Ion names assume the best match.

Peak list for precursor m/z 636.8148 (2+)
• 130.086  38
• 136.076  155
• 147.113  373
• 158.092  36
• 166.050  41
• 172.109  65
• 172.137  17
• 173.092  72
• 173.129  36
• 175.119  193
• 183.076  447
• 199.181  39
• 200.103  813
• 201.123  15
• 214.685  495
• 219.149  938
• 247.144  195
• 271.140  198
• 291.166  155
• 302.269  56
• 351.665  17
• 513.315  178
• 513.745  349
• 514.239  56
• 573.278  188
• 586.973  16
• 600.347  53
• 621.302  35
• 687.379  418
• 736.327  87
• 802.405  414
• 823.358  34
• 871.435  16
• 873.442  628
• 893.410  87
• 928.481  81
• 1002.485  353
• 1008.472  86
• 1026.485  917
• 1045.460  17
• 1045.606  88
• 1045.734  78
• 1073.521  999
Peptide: no reliable match
Precursor neutral mass: 1271.615 Da

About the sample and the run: Proteins were cut into peptides with trypsin. Acquisition instrument: Q Exactive.